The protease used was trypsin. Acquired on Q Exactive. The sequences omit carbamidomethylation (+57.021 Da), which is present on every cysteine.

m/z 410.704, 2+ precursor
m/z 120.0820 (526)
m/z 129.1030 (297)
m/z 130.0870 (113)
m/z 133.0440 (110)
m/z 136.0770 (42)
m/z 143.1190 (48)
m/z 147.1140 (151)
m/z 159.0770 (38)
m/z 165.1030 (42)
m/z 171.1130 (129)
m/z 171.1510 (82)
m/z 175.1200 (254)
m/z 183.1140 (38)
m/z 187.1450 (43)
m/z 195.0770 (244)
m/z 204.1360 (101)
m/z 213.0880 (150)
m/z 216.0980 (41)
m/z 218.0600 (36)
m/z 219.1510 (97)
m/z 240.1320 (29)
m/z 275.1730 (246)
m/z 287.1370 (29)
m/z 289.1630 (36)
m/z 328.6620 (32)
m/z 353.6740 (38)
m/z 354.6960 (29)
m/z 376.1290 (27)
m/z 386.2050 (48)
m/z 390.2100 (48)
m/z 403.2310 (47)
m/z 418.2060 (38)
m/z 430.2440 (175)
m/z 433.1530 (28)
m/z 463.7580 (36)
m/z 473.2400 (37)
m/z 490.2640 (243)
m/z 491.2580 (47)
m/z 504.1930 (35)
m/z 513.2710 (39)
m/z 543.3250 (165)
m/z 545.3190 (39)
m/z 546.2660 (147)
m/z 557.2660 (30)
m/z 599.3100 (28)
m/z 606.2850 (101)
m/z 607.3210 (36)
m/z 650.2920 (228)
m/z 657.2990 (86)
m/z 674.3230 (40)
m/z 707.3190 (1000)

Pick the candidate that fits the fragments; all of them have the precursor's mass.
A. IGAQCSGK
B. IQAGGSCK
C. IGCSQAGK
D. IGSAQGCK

C
Compare the matched b and y ions: 5 for A, 2 for B, 8 for C and 4 for D.

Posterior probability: 99%
Ions assigned:
129.1030	y1-H2O
130.0870	y1-NH3
133.0440	imm(C(cam))
143.1190	a2
147.1140	y1
171.1130	b2
204.1360	y2
216.0980	internal-SQ
218.0600	internal-GC
275.1730	y3
287.1370	internal-SQA
376.1290	internal-CSQ
386.2050	y4-NH3
403.2310	y4
433.1530	internal-GCSQ
473.2400	y5-NH3
490.2640	y5
650.2920	y6
707.3190	y7